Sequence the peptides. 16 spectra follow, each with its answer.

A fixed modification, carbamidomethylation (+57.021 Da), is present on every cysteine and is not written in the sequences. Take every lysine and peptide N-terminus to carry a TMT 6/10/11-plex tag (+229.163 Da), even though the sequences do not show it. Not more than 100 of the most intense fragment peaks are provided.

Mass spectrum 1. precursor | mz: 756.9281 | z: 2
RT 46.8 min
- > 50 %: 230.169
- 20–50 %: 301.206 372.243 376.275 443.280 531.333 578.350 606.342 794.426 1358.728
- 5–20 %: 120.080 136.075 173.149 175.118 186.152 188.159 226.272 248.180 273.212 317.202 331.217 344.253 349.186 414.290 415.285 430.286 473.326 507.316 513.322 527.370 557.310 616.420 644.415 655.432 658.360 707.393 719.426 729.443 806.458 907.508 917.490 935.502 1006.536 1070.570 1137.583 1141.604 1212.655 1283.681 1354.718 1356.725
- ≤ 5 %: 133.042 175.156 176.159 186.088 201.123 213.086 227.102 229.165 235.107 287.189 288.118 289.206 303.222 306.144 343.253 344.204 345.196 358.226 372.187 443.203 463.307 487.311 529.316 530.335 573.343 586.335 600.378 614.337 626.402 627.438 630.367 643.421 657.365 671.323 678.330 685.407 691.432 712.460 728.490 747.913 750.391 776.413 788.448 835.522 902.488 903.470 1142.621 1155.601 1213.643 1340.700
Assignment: AAAYLSEAMK
Confidence in the match: near certain, 99%
Ion assignments: 136.08 -> immonium Y; 201.12 -> int LS; 230.17 -> cleaved tag; 235.11 -> int AY; 273.21 -> a(1); 288.12 -> int SEA; 301.21 -> b(1); 306.14 -> int AAY; 372.24 -> b(2); 376.28 -> y(1); 415.29 -> a(3); 443.28 -> b(3); 507.32 -> y(2); 578.35 -> y(3); 606.34 -> b(4); 691.43 -> a(5); 707.39 -> y(4); 719.43 -> b(5); 776.41 -> y(5)-18; 788.45 -> b(6)-18; 794.43 -> y(5); 806.46 -> b(6); 907.51 -> y(6); 917.49 -> b(7)-18; 935.50 -> b(7); 1006.54 -> b(8); 1070.57 -> y(7); 1137.58 -> b(9); 1141.60 -> y(8); 1212.66 -> y(9)

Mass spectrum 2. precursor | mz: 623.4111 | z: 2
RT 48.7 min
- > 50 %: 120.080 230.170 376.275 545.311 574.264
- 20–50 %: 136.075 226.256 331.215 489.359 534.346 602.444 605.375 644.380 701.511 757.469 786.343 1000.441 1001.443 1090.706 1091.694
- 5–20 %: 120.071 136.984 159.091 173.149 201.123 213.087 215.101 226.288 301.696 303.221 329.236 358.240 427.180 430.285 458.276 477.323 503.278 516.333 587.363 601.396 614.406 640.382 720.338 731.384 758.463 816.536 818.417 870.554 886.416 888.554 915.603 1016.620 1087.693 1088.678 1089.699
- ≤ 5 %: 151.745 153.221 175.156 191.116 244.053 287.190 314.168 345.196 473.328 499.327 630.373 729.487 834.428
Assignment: TVDVLLK
Confidence in the match: near certain, 99%
Ion assignments: 230.17 -> cleaved tag; 303.22 -> a(1); 314.17 -> int VDV; 331.22 -> b(1); 376.28 -> y(1); 430.29 -> b(2); 489.36 -> y(2); 545.31 -> b(3); 602.44 -> y(3); 614.41 -> parent-18(2+); 644.38 -> b(4); 701.51 -> y(4); 757.47 -> b(5); 816.54 -> y(5); 870.55 -> b(6); 915.60 -> y(6)

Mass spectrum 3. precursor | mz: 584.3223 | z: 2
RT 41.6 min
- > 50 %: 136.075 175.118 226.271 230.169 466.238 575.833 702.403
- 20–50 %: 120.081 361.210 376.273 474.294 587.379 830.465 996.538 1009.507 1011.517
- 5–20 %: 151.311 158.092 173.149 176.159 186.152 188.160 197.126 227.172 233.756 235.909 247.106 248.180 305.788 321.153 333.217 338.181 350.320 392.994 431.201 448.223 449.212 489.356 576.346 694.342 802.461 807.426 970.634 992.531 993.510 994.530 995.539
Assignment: MLLDQYR
Confidence in the match: near certain, 99%
Ion assignments: 136.08 -> immonium Y; 158.09 -> y(1)-17; 175.12 -> y(1); 227.17 -> int LL; 230.17 -> cleaved tag; 321.15 -> y(2)-17; 333.22 -> a(1); 338.18 -> y(2); 361.21 -> b(1); 449.21 -> y(3)-17; 466.24 -> y(3); 474.29 -> b(2); 587.38 -> b(3); 694.34 -> y(5); 702.40 -> b(4); 802.46 -> a(5); 807.43 -> y(6); 830.47 -> b(5); 993.51 -> b(6)

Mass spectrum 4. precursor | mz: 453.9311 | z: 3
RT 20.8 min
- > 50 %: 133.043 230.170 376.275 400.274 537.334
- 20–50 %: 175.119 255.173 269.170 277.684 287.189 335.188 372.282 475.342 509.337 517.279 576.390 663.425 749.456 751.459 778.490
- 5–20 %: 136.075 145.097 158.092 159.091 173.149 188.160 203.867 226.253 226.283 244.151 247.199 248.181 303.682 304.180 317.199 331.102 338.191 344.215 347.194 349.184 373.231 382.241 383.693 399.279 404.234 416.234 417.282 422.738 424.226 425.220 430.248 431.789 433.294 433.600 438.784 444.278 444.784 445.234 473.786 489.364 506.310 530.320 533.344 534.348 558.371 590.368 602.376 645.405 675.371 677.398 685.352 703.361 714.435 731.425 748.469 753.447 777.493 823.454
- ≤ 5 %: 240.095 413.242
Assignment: GLHCSTVK
Confidence in the match: near certain, 99%
Ion assignments: 133.04 -> immonium C(cam); 230.17 -> cleaved tag; 269.17 -> b(3)(2+); 287.19 -> b(1); 349.18 -> b(4)(2+); 372.28 -> a(2); 376.28 -> y(1); 383.69 -> b(5)-18(2+); 400.27 -> b(2); 475.34 -> y(2); 509.34 -> a(3); 537.33 -> b(3); 576.39 -> y(3); 645.41 -> y(4)-18; 663.43 -> y(4); 823.45 -> y(5)

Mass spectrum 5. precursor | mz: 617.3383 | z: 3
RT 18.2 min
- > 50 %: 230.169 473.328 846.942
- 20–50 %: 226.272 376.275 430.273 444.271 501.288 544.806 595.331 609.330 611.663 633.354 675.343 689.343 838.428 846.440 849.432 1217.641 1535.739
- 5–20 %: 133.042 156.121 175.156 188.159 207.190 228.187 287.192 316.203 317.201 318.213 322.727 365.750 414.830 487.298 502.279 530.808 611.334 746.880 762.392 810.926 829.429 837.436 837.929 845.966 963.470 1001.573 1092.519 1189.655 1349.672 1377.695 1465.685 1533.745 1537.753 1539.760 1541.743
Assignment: GKNENSECPK
Confidence in the match: near certain, 99%
Ion assignments: 133.04 -> immonium C(cam); 230.17 -> cleaved tag; 287.19 -> b(1); 322.73 -> b(2)(2+); 376.28 -> y(1); 444.27 -> b(4)(2+); 473.33 -> y(2); 501.29 -> b(5)(2+); 544.81 -> b(6)(2+); 609.33 -> b(7)(2+); 611.33 -> parent-18(3+); 611.66 -> parent-17(3+); 633.35 -> y(3); 689.34 -> b(8)(2+); 762.39 -> y(4); 849.43 -> y(5); 963.47 -> y(6); 1001.57 -> b(5); 1092.52 -> y(7); 1189.66 -> a(7); 1217.64 -> b(7); 1377.70 -> b(8)

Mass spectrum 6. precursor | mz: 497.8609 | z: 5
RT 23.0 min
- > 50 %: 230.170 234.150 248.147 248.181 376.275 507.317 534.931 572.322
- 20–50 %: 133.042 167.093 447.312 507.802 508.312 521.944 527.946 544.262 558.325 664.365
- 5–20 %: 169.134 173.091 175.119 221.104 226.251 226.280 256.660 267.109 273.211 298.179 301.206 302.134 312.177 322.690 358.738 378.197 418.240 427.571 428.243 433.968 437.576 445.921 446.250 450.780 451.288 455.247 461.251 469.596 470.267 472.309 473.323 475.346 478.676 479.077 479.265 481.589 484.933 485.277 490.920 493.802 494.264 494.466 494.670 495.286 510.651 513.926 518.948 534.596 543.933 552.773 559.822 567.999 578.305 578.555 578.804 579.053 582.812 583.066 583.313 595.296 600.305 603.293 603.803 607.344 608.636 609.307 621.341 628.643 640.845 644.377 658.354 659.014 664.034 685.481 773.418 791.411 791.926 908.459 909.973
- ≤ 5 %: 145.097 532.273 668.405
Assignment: EKPSNEHTAEMEHMK
Confidence in the match: near certain, 99%
Ion assignments: 230.17 -> cleaved tag; 302.13 -> int TAE; 322.69 -> y(3)(2+); 358.74 -> b(2)(2+); 376.28 -> y(1); 427.57 -> b(7)(3+); 450.78 -> b(4)(2+); 461.25 -> b(8)(3+); 484.93 -> b(9)(3+); 494.26 -> parent-18(5+); 494.47 -> parent-18(5+) iso1; 494.67 -> parent-18(5+) iso2; 507.32 -> y(2); 507.80 -> b(5)(2+); 527.95 -> b(10)(3+); 544.26 -> y(7)-17(2+); 552.77 -> y(7)(2+); 572.32 -> b(6)(2+); 603.29 -> y(8)(2+); 640.85 -> b(7)(2+); 644.38 -> y(3); 773.42 -> y(4); 791.41 -> b(10)(2+)

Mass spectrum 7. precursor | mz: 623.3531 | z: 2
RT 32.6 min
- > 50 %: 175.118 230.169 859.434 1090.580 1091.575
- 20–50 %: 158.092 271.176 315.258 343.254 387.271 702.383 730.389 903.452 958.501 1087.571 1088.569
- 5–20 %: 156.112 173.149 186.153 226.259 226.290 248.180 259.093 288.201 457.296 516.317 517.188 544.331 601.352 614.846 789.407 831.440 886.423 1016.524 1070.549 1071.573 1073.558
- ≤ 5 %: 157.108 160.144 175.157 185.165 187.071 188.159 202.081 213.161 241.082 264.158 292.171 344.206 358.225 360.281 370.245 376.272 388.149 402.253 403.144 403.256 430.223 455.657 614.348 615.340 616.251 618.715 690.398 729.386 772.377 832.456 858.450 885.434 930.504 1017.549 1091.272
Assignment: INSGEEVLR
Confidence in the match: near certain, 99%
Ion assignments: 157.11 -> y(1)-18; 158.09 -> y(1)-17; 175.12 -> y(1); 185.17 -> int VL-28; 187.07 -> int GE; 202.08 -> int NS; 213.16 -> int VL; 230.17 -> cleaved tag; 241.08 -> int EE-18; 259.09 -> int EE; 271.18 -> y(2)-17; 288.20 -> y(2); 315.26 -> a(1); 343.25 -> b(1); 370.25 -> y(3)-17; 387.27 -> y(3); 403.14 -> int SGEE; 457.30 -> b(2); 516.32 -> y(4); 544.33 -> b(3); 601.35 -> b(4); 614.35 -> parent-18(2+); 614.85 -> parent-17(2+); 702.38 -> y(6); 730.39 -> b(5); 772.38 -> y(7)-17; 789.41 -> y(7); 831.44 -> a(6); 859.43 -> b(6); 885.43 -> y(8)-18; 886.42 -> y(8)-17; 903.45 -> y(8); 930.50 -> a(7); 958.50 -> b(7)

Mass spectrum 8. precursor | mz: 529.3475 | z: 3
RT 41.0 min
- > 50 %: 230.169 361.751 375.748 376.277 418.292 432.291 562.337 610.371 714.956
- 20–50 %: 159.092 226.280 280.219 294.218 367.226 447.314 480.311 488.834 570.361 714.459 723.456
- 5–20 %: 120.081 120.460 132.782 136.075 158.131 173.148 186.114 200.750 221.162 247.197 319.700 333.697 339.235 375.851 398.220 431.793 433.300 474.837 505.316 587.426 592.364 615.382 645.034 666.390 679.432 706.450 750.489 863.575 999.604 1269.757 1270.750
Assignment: KYIIYAK
Confidence in the match: near certain, 99%
Ion assignments: 136.08 -> immonium Y; 230.17 -> cleaved tag; 294.22 -> b(1)(2+); 375.75 -> b(2)(2+); 376.28 -> y(1); 432.29 -> b(3)(2+); 447.31 -> y(2); 480.31 -> b(4)-17(2+); 488.83 -> b(4)(2+); 570.36 -> b(5)(2+); 587.43 -> b(1); 592.36 -> y(3)-18; 610.37 -> y(3); 723.46 -> y(4); 750.49 -> b(2); 863.58 -> b(3); 999.60 -> y(6)

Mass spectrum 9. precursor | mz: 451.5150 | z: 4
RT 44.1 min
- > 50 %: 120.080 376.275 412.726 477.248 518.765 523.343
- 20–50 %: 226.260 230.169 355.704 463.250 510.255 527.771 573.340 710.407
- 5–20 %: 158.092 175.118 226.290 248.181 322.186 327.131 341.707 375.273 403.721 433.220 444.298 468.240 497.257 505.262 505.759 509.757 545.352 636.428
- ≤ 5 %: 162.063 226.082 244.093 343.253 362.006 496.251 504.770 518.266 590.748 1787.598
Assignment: LTEHNETILFK
Confidence in the match: near certain, 99%
Ion assignments: 120.08 -> immonium F; 226.08 -> int NE-18; 230.17 -> cleaved tag; 244.09 -> int NE; 343.25 -> b(1); 355.70 -> b(4)(2+); 376.28 -> y(1); 403.72 -> b(5)-18(2+); 412.73 -> b(5)(2+); 444.30 -> b(2); 468.24 -> b(6)-18(2+); 477.25 -> b(6)(2+); 518.77 -> b(7)-18(2+); 523.34 -> y(2); 527.77 -> b(7)(2+); 545.35 -> a(3); 573.34 -> b(3); 636.43 -> y(3); 710.41 -> b(4)

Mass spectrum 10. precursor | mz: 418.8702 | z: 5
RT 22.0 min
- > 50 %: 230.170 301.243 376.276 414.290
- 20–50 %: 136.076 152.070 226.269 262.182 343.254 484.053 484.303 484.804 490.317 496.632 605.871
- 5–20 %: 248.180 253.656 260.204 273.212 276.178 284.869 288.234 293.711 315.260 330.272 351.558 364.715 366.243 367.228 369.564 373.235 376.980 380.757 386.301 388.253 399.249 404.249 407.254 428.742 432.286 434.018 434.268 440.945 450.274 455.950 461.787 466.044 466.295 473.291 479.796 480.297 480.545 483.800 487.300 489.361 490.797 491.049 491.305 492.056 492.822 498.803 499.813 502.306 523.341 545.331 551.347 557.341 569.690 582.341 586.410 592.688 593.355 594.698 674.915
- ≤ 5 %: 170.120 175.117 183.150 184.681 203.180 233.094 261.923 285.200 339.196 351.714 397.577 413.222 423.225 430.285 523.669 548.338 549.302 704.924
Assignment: HRKPELERPIK
Confidence in the match: near certain, 98%
Ion assignments: 175.12 -> b(2)(3+); 230.17 -> cleaved tag; 248.18 -> y(4)(3+); 253.66 -> b(2)-17(2+); 285.20 -> y(3)-17(2+); 293.71 -> y(3)(2+); 367.23 -> b(1); 369.56 -> b(5)(3+); 376.28 -> y(1); 404.25 -> y(8)(3+); 407.25 -> b(6)(3+); 432.29 -> b(3)-17(2+); 450.27 -> b(7)(3+); 484.30 -> y(6)-17(2+); 484.80 -> y(6)-17(2+) iso1; 489.36 -> y(2); 492.82 -> y(6)(2+); 502.31 -> b(8)(3+); 523.34 -> y(9)(3+); 545.33 -> b(5)-17(2+); 548.34 -> y(7)-18(2+); 557.34 -> y(7)(2+); 586.41 -> y(3); 605.87 -> y(8)(2+); 674.92 -> b(7)(2+)

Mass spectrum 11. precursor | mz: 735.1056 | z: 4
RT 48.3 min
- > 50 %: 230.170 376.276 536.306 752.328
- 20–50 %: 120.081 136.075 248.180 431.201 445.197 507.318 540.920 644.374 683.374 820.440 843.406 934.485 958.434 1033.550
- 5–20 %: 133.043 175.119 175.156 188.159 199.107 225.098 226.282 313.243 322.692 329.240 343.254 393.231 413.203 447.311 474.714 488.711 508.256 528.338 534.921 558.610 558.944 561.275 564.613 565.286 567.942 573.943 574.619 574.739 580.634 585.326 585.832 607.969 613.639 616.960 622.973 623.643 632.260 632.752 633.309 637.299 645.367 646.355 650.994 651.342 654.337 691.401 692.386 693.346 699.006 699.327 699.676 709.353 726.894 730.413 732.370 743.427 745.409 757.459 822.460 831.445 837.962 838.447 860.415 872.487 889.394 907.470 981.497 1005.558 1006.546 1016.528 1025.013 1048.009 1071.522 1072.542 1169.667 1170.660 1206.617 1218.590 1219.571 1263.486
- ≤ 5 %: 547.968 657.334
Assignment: YDEDHSGDDKVFLDCFCK
Confidence in the match: near certain, 99%
Ion assignments: 120.08 -> immonium F; 133.04 -> immonium C(cam); 136.08 -> immonium Y; 225.10 -> int HS; 230.17 -> cleaved tag; 376.28 -> y(1); 393.23 -> b(1); 445.20 -> b(5)(2+); 488.71 -> b(6)(2+); 508.26 -> b(2); 536.31 -> y(2); 540.92 -> b(10)(3+); 573.94 -> b(11)(3+); 574.74 -> b(8)(2+); 622.97 -> b(12)(3+); 632.26 -> b(9)(2+); 637.30 -> b(3); 683.37 -> y(3); 699.01 -> b(14)(3+); 752.33 -> b(4); 837.96 -> y(9)(2+); 843.41 -> y(4); 860.42 -> b(11)(2+); 889.39 -> b(5); 958.43 -> y(5); 981.50 -> y(12)(2+); 1025.01 -> y(13)(2+); 1048.01 -> b(14)(2+); 1071.52 -> y(6); 1218.59 -> y(7); 1263.49 -> b(9)

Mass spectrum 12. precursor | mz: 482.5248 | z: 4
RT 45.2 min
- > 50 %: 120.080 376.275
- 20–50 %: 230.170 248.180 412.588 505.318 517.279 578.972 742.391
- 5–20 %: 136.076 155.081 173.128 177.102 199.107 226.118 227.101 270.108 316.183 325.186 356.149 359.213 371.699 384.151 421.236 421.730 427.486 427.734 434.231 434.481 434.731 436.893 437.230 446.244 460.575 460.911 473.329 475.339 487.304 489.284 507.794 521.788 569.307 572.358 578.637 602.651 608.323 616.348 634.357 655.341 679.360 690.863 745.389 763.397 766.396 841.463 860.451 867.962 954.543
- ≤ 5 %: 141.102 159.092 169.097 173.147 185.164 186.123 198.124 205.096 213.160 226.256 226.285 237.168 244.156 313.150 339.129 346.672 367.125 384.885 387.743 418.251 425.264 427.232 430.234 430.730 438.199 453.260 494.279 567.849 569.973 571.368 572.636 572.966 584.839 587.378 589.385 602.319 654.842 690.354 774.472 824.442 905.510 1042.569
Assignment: ESAPQVLLPEEEK
Confidence in the match: near certain, 99%
Ion assignments: 230.17 -> cleaved tag; 244.16 -> y(2)-18(2+); 325.19 -> int PQV; 359.21 -> b(1); 376.28 -> y(1); 418.25 -> a(2); 421.73 -> y(5)-18(2+); 430.73 -> y(5)(2+); 446.24 -> b(2); 487.30 -> y(2)-18; 489.28 -> a(3); 505.32 -> y(2); 517.28 -> b(3); 584.84 -> y(8)-17(2+); 616.35 -> y(3)-18; 634.36 -> y(3); 742.39 -> b(5); 745.39 -> y(4)-18; 763.40 -> y(4); 824.44 -> b(6)-17; 841.46 -> b(6); 860.45 -> y(5); 954.54 -> b(7)

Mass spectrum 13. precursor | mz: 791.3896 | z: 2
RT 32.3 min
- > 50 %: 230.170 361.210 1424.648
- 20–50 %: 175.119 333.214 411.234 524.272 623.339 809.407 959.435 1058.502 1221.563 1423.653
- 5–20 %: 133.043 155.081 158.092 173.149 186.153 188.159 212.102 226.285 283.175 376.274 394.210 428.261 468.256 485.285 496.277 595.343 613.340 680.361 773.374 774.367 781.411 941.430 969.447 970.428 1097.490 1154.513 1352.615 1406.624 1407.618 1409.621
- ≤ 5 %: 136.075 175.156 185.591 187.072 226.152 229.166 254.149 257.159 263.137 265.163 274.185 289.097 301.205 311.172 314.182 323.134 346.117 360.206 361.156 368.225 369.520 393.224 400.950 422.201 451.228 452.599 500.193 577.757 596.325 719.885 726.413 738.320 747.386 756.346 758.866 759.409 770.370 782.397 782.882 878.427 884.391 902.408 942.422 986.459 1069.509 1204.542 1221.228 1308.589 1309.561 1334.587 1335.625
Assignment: MYVGECQGPGVR
Confidence in the match: near certain, 99%
Ion assignments: 133.04 -> immonium C(cam); 136.08 -> immonium Y; 155.08 -> int GP; 158.09 -> y(1)-17; 175.12 -> y(1); 187.07 -> int GE; 212.10 -> int GPG; 230.17 -> cleaved tag; 254.15 -> int PGV; 257.16 -> y(2)-17; 263.14 -> int YV; 274.19 -> y(2); 289.10 -> int CQ; 311.17 -> int GPGV; 314.18 -> y(3)-17; 333.21 -> a(1); 346.12 -> int CQG; 361.21 -> b(1); 411.23 -> y(4)-17; 428.26 -> y(4); 468.26 -> y(5)-17; 485.29 -> y(5); 496.28 -> a(2); 524.27 -> b(2); 595.34 -> a(3); 613.34 -> y(6); 623.34 -> b(3); 680.36 -> b(4); 756.35 -> y(7)-17; 773.37 -> y(7); 781.41 -> a(5); 782.88 -> parent-17(2+); 809.41 -> b(5); 902.41 -> y(8); 941.43 -> y(9)-18; 959.44 -> y(9); 1058.50 -> y(10); 1097.49 -> b(7); 1154.51 -> b(8); 1204.54 -> y(11)-17; 1221.56 -> y(11); 1308.59 -> b(10)

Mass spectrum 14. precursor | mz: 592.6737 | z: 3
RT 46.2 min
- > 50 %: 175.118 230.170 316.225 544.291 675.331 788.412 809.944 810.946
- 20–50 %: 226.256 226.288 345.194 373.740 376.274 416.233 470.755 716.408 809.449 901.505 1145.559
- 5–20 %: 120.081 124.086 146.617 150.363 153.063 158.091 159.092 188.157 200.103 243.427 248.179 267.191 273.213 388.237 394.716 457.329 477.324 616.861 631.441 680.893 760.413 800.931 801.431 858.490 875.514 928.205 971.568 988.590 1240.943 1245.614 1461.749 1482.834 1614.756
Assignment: DAQMLIEDVKR
Confidence in the match: near certain, 99%
Ion assignments: 158.09 -> y(1)-17; 175.12 -> y(1); 200.10 -> int AQ; 230.17 -> cleaved tag; 316.23 -> y(3)(2+); 345.19 -> b(1); 373.74 -> y(4)(2+); 388.24 -> a(2); 416.23 -> b(2); 457.33 -> int VK; 544.29 -> b(3); 616.86 -> y(8)(2+); 631.44 -> y(3); 675.33 -> b(4); 680.89 -> y(9)(2+); 716.41 -> y(10)(2+); 788.41 -> b(5); 858.49 -> y(5)-17; 875.51 -> y(5); 901.51 -> b(6); 971.57 -> y(6)-17; 988.59 -> y(6); 1145.56 -> b(8)

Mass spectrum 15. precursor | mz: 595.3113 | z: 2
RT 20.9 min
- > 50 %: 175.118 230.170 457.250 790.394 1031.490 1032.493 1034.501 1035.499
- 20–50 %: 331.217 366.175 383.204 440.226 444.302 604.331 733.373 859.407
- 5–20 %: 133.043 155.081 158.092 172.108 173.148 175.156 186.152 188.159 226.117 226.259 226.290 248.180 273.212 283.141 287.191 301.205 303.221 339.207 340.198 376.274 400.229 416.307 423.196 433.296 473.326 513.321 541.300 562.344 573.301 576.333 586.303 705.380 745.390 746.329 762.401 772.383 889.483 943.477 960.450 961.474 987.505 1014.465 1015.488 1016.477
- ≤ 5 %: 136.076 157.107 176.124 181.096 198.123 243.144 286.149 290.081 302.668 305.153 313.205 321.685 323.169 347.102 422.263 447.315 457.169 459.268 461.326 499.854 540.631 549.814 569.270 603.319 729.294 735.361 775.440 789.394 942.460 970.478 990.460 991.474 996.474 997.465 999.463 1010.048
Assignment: TLCEGPQR
Confidence in the match: near certain, 99%
Ion assignments: 133.04 -> immonium C(cam); 155.08 -> int GP; 157.11 -> y(1)-18; 158.09 -> y(1)-17; 175.12 -> y(1); 176.12 -> y(1) iso1; 198.12 -> int PQ-28; 226.12 -> int PQ; 230.17 -> cleaved tag; 283.14 -> int GPQ; 286.15 -> y(2)-17; 290.08 -> int CE; 303.22 -> a(1); 331.22 -> b(1); 347.10 -> int CEG; 383.20 -> y(3)-17; 400.23 -> y(3); 416.31 -> a(2); 440.23 -> y(4)-17; 444.30 -> b(2); 457.25 -> y(4); 569.27 -> y(5)-17; 576.33 -> a(3); 604.33 -> b(3); 705.38 -> a(4); 729.29 -> y(6)-17; 733.37 -> b(4); 746.33 -> y(6); 762.40 -> a(5); 772.38 -> b(5)-18; 790.39 -> b(5); 859.41 -> y(7)

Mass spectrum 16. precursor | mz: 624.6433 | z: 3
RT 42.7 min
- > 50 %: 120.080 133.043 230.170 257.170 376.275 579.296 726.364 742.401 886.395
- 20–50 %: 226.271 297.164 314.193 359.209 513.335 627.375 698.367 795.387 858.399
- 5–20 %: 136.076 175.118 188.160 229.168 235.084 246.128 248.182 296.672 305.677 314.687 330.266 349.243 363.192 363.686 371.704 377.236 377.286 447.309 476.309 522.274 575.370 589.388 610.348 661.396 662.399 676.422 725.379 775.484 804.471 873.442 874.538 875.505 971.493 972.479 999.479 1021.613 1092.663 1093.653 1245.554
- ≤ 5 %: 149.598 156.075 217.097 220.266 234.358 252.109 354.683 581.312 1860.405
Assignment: EYGFCIMDNHK
Confidence in the match: near certain, 99%
Ion assignments: 120.08 -> immonium F; 133.04 -> immonium C(cam); 136.08 -> immonium Y; 230.17 -> cleaved tag; 252.11 -> int NH; 257.17 -> y(2)(2+); 305.68 -> y(3)-17(2+); 314.19 -> y(3)(2+); 359.21 -> b(1); 363.19 -> y(4)-17(2+); 371.70 -> y(4)(2+); 376.28 -> y(1); 513.34 -> y(2); 522.27 -> b(2); 579.30 -> b(3); 610.35 -> y(3)-17; 627.38 -> y(3); 698.37 -> a(4); 725.38 -> y(4)-17; 726.36 -> b(4); 742.40 -> y(4); 858.40 -> a(5); 873.44 -> y(5); 886.40 -> b(5); 999.48 -> b(6); 1245.55 -> b(8)

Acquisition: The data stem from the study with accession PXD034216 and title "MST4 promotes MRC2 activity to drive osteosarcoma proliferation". The analysed material came from Homo sapiens. Sample details: strain: SaOS-2; material: osteosarcoma cells; tmt mix: MST4 overexpression and empty vector control, three replicates each. The proteins underwent trypsin digestion. MS2 spectra: HCD, acquired on Orbitrap Fusion.